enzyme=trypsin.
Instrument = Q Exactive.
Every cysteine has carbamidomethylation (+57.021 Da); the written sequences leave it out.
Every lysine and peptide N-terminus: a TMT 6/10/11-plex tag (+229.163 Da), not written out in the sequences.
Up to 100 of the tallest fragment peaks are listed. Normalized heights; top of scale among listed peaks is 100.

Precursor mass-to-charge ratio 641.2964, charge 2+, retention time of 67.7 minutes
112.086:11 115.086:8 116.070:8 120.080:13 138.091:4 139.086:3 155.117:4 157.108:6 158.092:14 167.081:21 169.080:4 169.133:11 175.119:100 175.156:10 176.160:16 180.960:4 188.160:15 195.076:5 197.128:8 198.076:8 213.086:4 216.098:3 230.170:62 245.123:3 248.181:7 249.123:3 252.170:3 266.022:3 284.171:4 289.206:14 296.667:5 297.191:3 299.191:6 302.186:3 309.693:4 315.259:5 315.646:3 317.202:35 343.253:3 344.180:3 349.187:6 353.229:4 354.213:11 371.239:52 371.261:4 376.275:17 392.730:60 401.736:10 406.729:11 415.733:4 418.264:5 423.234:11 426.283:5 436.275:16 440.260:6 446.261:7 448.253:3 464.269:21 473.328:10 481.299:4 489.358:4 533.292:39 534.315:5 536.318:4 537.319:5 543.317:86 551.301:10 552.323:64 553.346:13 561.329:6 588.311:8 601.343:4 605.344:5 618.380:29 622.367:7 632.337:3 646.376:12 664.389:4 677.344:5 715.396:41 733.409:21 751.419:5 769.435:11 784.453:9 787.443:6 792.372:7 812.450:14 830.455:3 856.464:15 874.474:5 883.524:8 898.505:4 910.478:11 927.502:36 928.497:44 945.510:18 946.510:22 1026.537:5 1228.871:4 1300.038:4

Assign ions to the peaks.
ion	m/z
R-NH3 immonium	112.086
F immonium	120.080
y1-H2O	157.108
y1-NH3	158.092
y1	175.119
intact tag	230.170
a1	289.206
b1	317.202
y3-H2O	353.229
y3-NH3	354.213
y3	371.239
a2	436.275
y4-H3PO4	440.260
b2-H2O	446.261
b2	464.269
b3-H3PO4	533.292
y5-H3PO4	553.346
b4-H3PO4	646.376

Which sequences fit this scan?
- SFS[Phospho]IS[Phospho]PVR - 0.98